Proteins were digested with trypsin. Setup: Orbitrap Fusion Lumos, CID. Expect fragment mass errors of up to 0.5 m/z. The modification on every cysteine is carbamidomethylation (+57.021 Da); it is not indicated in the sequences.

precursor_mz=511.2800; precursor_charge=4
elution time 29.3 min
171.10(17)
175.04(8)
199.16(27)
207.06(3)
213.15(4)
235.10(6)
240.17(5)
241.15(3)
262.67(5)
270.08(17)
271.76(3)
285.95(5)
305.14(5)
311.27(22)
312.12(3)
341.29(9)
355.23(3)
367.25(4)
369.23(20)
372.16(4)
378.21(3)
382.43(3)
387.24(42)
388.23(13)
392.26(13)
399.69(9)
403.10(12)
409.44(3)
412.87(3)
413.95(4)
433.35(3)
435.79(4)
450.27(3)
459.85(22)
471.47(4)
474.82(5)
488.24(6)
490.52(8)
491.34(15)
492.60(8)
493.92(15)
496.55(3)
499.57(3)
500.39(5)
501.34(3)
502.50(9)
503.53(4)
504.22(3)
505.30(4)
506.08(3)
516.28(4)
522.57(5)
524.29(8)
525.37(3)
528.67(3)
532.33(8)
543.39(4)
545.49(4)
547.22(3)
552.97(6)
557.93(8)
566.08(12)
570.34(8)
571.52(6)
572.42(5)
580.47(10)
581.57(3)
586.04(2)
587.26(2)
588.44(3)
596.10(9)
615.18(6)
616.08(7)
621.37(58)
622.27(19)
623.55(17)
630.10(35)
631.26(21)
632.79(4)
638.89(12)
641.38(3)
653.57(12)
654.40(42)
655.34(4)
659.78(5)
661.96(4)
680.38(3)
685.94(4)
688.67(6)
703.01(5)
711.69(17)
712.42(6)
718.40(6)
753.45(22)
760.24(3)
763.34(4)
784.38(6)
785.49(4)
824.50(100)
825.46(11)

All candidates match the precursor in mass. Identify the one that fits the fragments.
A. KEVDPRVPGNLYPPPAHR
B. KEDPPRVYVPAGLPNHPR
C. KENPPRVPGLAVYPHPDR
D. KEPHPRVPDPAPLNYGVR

Which one? C, KENPPRVPGLAVYPHPDR.

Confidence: very high
Identified fragments:
mz,ion
621.37,y5
387.24,y3
630.10,b12++
459.85,b8++
311.27,y5++
369.23,y3-H2O
622.27,y5 13C
623.55,b17+++
711.69,b13++
388.23,y3 13C
638.89,y17+++
580.47,b11++
524.29,y4
784.38,y6
372.16,b3
525.37,y4 13C